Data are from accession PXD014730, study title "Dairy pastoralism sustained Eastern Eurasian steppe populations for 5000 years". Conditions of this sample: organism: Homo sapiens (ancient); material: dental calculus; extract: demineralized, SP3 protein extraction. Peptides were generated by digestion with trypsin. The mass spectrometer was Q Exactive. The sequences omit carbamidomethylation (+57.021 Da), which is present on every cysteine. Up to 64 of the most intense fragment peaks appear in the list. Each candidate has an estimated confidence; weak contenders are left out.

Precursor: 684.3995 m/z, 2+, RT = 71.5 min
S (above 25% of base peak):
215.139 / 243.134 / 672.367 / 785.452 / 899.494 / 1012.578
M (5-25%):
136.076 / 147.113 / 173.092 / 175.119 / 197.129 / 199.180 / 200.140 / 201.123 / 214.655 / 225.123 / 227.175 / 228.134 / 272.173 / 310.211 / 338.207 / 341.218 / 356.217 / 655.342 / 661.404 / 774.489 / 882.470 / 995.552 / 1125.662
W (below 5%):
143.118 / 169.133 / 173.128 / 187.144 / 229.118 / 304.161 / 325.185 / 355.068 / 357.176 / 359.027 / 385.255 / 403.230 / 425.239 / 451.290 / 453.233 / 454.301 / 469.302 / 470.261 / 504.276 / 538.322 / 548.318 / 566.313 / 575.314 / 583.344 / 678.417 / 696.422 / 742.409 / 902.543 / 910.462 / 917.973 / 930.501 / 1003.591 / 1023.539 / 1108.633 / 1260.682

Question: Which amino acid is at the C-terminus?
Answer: The residue is arginine (R).

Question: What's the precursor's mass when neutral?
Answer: That works out to 1366.784 Da: (m/z − 1.00728) × 2.

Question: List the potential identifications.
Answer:
1) EIILNLPATVER - high, 99%

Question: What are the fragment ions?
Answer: int AT (173.092); int TV-CO (173.128); y_1 (175.119); int II-CO (199.180); int LN-CO (200.140); int TV (201.123); a_2 (215.139); b_2-H2O (225.123); int II (227.175); int LN (228.134); int VE (229.118); b_2 (243.134); y_2 (304.161); int NLP (325.185); b_3-H2O (338.207); int ILN (341.218); b_3 (356.217); y_3 (403.230); b_4-H2O (451.290); int IILN (454.301); b_4 (469.302); y_4 (504.276); b_5-NH3 (566.313); y_5 (575.314); b_5 (583.344); y_6-NH3 (655.342); y_6 (672.367); b_6-H2O (678.417); b_6 (696.422); y_7 (785.452); y_8-NH3 (882.470); y_8 (899.494); y_9-NH3 (995.552); y_9 (1012.578); y_10-NH3 (1108.633); y_10 (1125.662)

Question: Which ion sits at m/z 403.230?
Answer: The signal at m/z 403.230 corresponds to y_3, namely the last 3 residues (VER), charge 1+.